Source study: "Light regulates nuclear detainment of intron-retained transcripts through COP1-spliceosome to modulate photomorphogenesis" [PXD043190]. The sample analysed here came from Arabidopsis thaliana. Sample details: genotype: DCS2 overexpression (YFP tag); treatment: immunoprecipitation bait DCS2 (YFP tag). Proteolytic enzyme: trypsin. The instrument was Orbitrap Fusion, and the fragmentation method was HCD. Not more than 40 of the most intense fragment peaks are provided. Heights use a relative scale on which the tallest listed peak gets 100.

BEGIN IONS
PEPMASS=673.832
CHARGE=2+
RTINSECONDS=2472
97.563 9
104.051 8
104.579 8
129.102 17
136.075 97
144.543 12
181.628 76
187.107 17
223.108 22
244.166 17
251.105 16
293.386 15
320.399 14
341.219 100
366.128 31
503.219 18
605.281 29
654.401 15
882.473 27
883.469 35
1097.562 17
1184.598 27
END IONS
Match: YSDVNDLQAPPK (0.90)
Elemental formula: C59H91N15O21 | Theoretical neutral mass: 1345.6514 Da | Matched intensity: 52% | Bond coverage: 5 of 11 | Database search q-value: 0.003 | Cleavage: one end was not made by the enzyme | Residues the ladder does not order: Y1-S2, N5-A9, P11-K12
Marked peaks: y2 at 244.166 | y3 at 341.219 | y8 at 882.473 | b2 at 251.105 | b3 at 366.128 | y1-18 at 129.102 | a2 at 223.108 | imm Y at 136.075